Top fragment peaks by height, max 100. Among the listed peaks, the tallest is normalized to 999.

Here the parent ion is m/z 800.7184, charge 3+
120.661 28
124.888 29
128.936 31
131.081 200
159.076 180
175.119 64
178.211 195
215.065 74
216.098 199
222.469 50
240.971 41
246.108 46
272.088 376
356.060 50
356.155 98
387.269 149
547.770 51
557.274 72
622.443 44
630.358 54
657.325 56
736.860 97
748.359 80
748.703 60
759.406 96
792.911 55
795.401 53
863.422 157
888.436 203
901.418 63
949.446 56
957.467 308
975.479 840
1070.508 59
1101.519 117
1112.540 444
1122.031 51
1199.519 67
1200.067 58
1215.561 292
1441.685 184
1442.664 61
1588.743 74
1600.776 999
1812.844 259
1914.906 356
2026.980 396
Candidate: SASQLTSHFESLHSEEQDVLR
Estimated confidence: confident, 99%
Modifications: none
Error: -0.8 ppm
Bonds covered: 15 of 20
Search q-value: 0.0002
Order taken from the database: S1-A2, E10-L12, Q17-D18, V19-L20
Peaks accounted for:
131.081: a2
159.076: b2
175.119: y1
216.098: int. SQ
246.108: b3
356.155: b4-H2O
387.269: y3
547.770: y9-H2O 2+
630.358: y5
657.325: b7-H2O
748.359: b14-NH3 2+
759.406: y6
863.422: y14 2+
888.436: y7
957.467: y16 2+
975.479: y8
1070.508: b10-H2O
1112.540: y9
1441.685: y12
1588.743: y13
1812.844: y15
2026.980: y17

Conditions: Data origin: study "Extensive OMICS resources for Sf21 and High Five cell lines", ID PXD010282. Species listed for the study: Spodoptera frugiperda and Trichoplusia ni. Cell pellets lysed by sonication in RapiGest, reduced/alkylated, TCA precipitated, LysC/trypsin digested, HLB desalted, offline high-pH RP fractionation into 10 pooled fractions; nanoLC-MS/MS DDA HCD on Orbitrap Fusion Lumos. Digestion protease: trypsin. Fragment m/z values are singly charged equivalents where a charge could be assigned, and as recorded otherwise.